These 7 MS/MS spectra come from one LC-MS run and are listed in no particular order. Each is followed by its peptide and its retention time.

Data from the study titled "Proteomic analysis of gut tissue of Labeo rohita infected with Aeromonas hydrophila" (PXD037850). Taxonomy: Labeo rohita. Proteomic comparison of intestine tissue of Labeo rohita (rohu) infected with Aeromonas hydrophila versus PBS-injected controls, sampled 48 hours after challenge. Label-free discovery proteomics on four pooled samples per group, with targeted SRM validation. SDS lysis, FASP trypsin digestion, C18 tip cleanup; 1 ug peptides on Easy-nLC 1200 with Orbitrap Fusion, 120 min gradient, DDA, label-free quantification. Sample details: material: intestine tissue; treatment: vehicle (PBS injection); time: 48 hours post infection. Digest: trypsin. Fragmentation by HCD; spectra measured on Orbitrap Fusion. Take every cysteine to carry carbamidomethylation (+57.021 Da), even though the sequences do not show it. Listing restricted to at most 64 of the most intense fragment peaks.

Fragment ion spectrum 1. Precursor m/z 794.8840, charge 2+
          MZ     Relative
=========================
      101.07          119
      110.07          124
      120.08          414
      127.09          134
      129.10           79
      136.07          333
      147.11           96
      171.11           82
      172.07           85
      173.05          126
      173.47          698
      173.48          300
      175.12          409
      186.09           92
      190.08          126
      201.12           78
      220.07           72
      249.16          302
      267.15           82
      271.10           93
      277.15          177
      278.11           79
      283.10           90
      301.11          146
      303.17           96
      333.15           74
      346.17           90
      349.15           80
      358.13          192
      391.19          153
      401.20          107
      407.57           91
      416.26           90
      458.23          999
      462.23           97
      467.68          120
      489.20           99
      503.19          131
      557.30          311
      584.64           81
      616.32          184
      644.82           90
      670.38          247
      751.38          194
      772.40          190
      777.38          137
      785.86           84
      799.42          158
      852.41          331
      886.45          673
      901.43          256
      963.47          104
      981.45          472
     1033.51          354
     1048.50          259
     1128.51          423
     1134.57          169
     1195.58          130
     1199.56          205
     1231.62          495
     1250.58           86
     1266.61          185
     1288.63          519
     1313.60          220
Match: DGQGPTFSELVGPER [firm]
Peak labels: y4 458.23, y8 886.45, y12 1288.63, y11 1231.62, immonium F 120.08, y1 175.12, y9 1033.51, y5 557.30, y6 670.38, b4 358.13, y11++ 616.32, y10 1134.57, y7 799.42, b3 301.11, b2 173.05, immonium Q 101.07, y3 401.20, int(GQ) 186.09, int(PTF) 346.17, y12++ 644.82, b3-H2O 283.10
Probably co-isolated: IYNAFETTAEQFR (2+, m/z 795.39): b2 277.15, b3 391.19, y7 852.41, y8 981.45, y9 1128.51, y10 1199.56, y11 1313.60
Elution time: 71.2 minutes

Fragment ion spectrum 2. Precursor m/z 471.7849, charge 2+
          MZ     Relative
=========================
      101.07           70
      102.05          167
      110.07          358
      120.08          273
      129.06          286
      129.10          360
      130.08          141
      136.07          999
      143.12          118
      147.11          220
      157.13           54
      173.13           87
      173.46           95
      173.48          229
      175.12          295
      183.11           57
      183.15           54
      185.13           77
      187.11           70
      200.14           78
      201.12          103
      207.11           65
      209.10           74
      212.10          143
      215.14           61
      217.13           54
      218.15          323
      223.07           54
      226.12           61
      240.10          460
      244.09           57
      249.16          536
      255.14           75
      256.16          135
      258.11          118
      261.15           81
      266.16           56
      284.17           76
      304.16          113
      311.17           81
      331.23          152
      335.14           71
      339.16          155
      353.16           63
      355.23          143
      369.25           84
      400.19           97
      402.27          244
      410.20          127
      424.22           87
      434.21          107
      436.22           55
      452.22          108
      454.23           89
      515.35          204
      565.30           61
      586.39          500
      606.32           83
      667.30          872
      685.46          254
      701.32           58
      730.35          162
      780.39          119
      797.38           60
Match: EQVALAIAK [firm]
Peak labels: y6 586.39, b2-H2O 240.10, y1-H2O 129.10, y2 218.15, y7 685.46, y4 402.27, y1 147.11, y5 515.35, a1 102.05, b3-H2O 339.16, y3 331.23, int(VALA) 355.23, y1-NH3 130.08, int(ALA) 256.16, b4-H2O 410.20, b2 258.11, y2-NH3 201.12, int(ALAI) 369.25, y2-H2O 200.14, immonium Q 101.07
Elution time: 47.0 minutes

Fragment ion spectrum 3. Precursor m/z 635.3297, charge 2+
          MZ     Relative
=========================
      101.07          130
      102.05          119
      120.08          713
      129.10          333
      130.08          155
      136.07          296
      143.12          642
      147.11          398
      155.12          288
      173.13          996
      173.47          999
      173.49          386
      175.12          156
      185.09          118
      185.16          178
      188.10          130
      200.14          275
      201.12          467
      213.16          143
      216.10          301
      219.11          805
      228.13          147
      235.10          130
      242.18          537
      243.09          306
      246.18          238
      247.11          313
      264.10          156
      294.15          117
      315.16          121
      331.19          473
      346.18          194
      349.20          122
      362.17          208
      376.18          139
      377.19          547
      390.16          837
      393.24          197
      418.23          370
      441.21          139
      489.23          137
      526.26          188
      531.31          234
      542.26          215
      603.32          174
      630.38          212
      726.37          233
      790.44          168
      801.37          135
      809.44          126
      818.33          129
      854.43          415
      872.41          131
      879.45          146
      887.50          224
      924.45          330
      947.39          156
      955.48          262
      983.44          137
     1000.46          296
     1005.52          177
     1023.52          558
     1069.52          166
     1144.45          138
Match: SLNTGAALTFM(ox)K [firm]
Peak labels: a2 173.13, immonium F 120.08, b2 201.12, y8 854.43, y1 147.11, y1-H2O 129.10, y9 955.48, y6 726.37, y4 542.26, b6-H2O 526.26, y10-CH4SO 1005.52, p-CH4SO++ 603.32, y8-CH4SO 790.44, y10 1069.52, y1-NH3 130.08, y3 441.21, b3 315.16, y2 294.15
Elution time: 55.9 minutes

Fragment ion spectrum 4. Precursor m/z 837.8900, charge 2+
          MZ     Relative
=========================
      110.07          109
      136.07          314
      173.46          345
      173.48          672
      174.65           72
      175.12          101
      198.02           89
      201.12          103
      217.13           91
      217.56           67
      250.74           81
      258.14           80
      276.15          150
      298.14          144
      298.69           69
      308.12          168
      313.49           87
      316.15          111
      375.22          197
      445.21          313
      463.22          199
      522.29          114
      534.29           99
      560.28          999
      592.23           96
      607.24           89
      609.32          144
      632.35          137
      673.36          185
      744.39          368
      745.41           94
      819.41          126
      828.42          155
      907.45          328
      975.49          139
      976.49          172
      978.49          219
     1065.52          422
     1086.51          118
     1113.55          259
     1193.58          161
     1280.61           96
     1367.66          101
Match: SGYSSQSAYALPGGSSR [firm]
Peak labels: y6 560.28, y11 1065.52, y8 744.39, y9 907.45, immonium Y 136.07, y5-H2O 445.21, y10 978.49, y5 463.22, y7 673.36, b3 308.12, y12 1193.58, y1 175.12, b6-H2O 592.23, y13 1280.61
Elution time: 49.0 minutes

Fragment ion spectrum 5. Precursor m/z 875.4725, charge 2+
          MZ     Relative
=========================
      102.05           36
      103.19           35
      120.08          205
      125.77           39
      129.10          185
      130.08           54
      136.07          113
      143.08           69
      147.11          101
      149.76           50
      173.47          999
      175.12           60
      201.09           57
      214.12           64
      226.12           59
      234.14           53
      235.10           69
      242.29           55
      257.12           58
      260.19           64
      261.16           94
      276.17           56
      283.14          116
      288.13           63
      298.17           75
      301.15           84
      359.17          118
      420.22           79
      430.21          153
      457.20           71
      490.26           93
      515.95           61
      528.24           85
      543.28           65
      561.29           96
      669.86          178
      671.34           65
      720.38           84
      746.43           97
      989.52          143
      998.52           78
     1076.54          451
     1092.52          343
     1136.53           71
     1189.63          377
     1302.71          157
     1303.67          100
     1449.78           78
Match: AAASFILSNESNTALLK [firm]
Peak labels: y10 1076.54, y11 1189.63, immonium F 120.08, y1-H2O 129.10, y12 1302.71, b5-H2O 430.21, y9 989.52, b4-H2O 283.14, y1 147.11, y7 746.43, b6 561.29, b4 301.15, y13 1449.78, b2 143.08, b6-H2O 543.28, b3 214.12, y2 260.19, y1-NH3 130.08, immonium E 102.05
Elution time: 75.0 minutes

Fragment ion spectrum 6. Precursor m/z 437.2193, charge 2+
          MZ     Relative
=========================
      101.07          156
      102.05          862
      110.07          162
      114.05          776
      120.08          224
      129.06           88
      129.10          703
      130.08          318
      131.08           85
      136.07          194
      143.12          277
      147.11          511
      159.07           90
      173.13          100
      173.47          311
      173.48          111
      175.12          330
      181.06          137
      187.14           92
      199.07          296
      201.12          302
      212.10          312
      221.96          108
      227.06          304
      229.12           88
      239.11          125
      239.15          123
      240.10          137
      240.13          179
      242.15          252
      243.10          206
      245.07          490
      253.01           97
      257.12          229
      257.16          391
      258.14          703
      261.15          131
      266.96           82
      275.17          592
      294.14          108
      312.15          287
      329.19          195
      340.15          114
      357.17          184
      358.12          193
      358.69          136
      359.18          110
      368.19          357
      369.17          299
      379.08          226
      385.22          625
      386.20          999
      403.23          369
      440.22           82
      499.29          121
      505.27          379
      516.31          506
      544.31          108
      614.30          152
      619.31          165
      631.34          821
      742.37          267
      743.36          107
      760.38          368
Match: (ac)-AEDIQQK [firm]
Peak labels: y3-NH3 386.20, immonium E 102.05, y5 631.34, b1 114.05, y1-H2O 129.10, y2-NH3 258.14, y3-H2O 385.22, y2 275.17, y1 147.11, y4 516.31, y2-H2O 257.16, y3 403.23, y6 760.38, y1-NH3 130.08, y6-H2O 742.37, b2 243.10, b3 358.12, int(DIQ) 357.17, immonium Q 101.07, y5-NH3 614.30, y4-NH3 499.29
Elution time: 34.8 minutes

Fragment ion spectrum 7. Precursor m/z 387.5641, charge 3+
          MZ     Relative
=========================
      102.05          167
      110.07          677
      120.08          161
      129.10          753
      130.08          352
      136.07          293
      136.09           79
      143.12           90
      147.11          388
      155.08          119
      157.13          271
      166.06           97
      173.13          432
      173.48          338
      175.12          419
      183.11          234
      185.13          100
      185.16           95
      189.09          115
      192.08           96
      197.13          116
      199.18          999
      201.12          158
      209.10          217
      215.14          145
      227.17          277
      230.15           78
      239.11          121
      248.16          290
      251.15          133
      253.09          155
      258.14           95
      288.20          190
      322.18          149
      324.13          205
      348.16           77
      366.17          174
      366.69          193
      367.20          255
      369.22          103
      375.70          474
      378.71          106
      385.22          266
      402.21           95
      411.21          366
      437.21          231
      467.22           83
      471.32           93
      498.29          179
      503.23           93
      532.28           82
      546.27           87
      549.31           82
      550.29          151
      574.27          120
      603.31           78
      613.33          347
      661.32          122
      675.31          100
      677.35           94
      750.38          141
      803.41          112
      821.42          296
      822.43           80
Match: ILIAHDIHTK [firm]
Peak labels: a2 199.18, y1-H2O 129.10, immonium H 110.07, y6++ 375.70, y1 147.11, y7++ 411.21, y1-NH3 130.08, y5 613.33, y7 821.42, y2 248.16, b2 227.17, int(IA-CO) 157.13, y3 385.22, int(IAHD) 437.21, int(AH) 209.10, int(AHD) 324.13, y6-H2O++ 366.69, y4 498.29, int(HDI) 366.17, int(HD) 253.09, int(IAH) 322.18, y6 750.38, int(IH) 251.15, int(HT) 239.11, y7-H2O 803.41, int(IA) 185.13, y7-H2O++ 402.21, int(HDIH) 503.23, int(DIHT) 467.22, y2-H2O 230.15
Elution time: 30.6 minutes